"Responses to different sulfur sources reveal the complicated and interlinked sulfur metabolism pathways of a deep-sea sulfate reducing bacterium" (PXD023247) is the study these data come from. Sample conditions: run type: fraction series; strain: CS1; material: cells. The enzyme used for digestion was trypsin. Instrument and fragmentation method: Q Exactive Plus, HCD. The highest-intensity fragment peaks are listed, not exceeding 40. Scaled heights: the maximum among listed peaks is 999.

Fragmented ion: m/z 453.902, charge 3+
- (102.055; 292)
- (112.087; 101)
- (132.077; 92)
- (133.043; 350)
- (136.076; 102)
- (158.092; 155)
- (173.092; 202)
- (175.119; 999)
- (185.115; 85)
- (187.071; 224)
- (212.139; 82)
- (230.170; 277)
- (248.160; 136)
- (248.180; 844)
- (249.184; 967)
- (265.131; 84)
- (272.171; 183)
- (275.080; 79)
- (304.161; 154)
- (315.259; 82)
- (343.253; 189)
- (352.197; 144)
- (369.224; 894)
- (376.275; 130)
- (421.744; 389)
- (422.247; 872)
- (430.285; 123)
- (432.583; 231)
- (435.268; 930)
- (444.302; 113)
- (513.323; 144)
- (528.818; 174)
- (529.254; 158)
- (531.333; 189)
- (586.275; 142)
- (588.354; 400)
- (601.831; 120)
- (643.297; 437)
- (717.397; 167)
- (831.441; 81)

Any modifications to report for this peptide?
Yes, the peptide has a TMT 6/10/11-plex tag on the N-terminus and carbamidomethylation on C8.

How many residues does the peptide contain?
11 amino acid residues.

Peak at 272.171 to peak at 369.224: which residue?
The distance between the peaks is 97.053, which fits the residue mass of proline (P), 97.053.

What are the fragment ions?
| m/z | ion |
|---|---|
| 175.119 | y_1 +R |
| 272.171 | y_2 +P |
| 369.224 | y_3 +P |
| 185.115 | y_3 2+ |
| 529.254 | y_4 +C[+57.0215] |
| 265.131 | y_4 2+ |
| 586.275 | y_5 +G |
| 643.297 | y_6 +G |
| 343.253 | b_1 +[+229.1629]-I |
| 430.285 | b_2 +S |
| 531.333 | b_3 +T |
| 588.354 | b_4 +G |
| 717.397 | b_5 +E |
| 831.441 | b_7 +GG |
| 158.092 | y_1-NH3 |
| 352.197 | y_3-NH3 |
| 513.323 | b_3-H2O |
| 315.259 | a_1 |
| 187.071 | internal GE |
| 275.080 | internal GGC[+57.0215] |
| 102.055 | immonium E |
| 112.087 | immonium R-NH3 |
| 133.043 | immonium C(cam) |
| 230.170 | intact tag |

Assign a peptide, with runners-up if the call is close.
[+229.1629]-ISTGEGGC[+57.0215]PPR 99%

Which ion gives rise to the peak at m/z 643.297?
The signal at m/z 643.297 corresponds to y_6, namely the last 6 residues (GGCPPR), charge 1+.